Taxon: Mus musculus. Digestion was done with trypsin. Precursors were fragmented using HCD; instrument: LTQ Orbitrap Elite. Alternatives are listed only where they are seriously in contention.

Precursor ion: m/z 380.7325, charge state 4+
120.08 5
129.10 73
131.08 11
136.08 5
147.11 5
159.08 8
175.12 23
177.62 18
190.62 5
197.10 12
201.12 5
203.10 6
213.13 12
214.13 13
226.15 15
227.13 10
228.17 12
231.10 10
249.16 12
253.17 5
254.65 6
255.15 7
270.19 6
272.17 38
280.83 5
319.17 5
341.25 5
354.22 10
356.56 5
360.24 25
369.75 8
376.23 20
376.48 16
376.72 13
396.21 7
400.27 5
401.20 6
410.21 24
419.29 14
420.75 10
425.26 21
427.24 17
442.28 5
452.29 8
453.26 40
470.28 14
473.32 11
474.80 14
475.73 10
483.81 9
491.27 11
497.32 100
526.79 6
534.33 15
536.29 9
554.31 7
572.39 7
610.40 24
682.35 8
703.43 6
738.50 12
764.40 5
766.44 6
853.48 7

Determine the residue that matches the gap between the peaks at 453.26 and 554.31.
A residue mass of 101.05, that of threonine (T), matches the observed gap of 101.05.

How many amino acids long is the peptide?
Residue count: 14.

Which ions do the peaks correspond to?
175.12 is y1+ +R; 272.17 is y2+ +P; 400.27 is y3+ +K; 497.32 is y4+ +P; 249.16 is y4++; 610.40 is y5+ +I; 738.50 is y6+ +K; 369.75 is y6++; 419.29 is y7++ +V; 483.81 is y8++ +E; 534.33 is y9++ +T; 356.56 is y9+++; 214.13 is b2+ +GR; 453.26 is b5+ +PAA; 227.13 is b5++; 554.31 is b6+ +T; 255.15 is y2-NH3+; 474.80 is y8-H2O++; 197.10 is b2-NH3+; 536.29 is b6-H2O+; 764.40 is b8-H2O+; 425.26 is a5+; 376.23 is parent-H2O++++; 203.10 is internal-TE-CO; 226.15 is internal-PK; 228.17 is internal-VK; 231.10 is internal-TE; 341.25 is internal-VKI; 401.20 is internal-ATEV; 376.48 is parent-H2O++++ 13C

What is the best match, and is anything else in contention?
GRPAATEVKIPKPR
P(correct): 99%
Could also be: none

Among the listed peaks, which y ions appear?
y1, y2, y3, y4, y5, y6, y7, y8 and y9.

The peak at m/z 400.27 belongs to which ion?
For m/z 400.27, the assignment is y3+: the last 3 residues (KPR), charge 1+.

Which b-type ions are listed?
b2, b5 and b6.

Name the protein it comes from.
PC4 and SFRS1-interacting protein (Psip1, Q99JF8), residues 180 to 193.